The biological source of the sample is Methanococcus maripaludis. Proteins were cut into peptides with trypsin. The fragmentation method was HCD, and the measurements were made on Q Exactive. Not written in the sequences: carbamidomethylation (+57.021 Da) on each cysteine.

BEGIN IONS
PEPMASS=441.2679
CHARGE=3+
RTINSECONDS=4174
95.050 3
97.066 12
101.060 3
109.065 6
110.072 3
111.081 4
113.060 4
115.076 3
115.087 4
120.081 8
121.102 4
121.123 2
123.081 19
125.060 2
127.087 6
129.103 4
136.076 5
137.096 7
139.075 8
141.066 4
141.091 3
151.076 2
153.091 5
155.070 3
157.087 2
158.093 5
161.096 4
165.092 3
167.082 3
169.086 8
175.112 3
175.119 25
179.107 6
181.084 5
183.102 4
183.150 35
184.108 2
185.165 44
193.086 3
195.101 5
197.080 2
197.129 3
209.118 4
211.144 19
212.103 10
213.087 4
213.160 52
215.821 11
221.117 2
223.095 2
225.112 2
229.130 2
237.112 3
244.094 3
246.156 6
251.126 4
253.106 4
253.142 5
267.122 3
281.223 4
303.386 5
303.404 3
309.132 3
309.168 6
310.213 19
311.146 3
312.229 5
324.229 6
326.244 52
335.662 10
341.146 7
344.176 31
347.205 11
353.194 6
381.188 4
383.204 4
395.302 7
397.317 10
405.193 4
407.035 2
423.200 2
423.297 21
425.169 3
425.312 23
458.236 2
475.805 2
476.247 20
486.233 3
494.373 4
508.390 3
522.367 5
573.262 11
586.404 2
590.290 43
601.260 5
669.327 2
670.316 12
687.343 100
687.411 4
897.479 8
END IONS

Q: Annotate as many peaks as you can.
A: 175.119 y1 +R, 246.156 y2 +A, 347.205 y3 +T, 476.247 y4 +E, 590.290 y5 +N, 687.343 y6 +P, 344.176 y6++, 897.479 y8 +PI, 213.160 b2 +IV, 326.244 b3 +L, 425.312 b4 +V, 522.367 b5 +P, 158.093 y1-NH3, 229.130 y2-NH3, 458.236 y4-H2O, 573.262 y5-NH3, 669.327 y6-H2O, 670.316 y6-NH3, 335.662 y6-NH3++, 185.165 a2, 397.317 a4, 494.373 a5, 183.150 internal PI-CO, 184.108 internal PN-CO, 197.129 internal VP, 211.144 internal PI, 212.103 internal PN, 244.094 internal NE, 310.213 internal LVP, 312.229 internal VLV, 341.146 internal PNE, 423.297 internal LVPI

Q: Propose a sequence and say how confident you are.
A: IVLVPIPNETAR (0.99)

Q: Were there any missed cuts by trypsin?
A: No.

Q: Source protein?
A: Transitional endoplasmic reticulum ATPase (HNP85_001613, A0A8T4H7K9), residues 671 to 682; number of other genes with the same peptide: 9.

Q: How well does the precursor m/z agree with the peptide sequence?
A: Referenced to the computed m/z of 441.2661, the error is +4.0 ppm.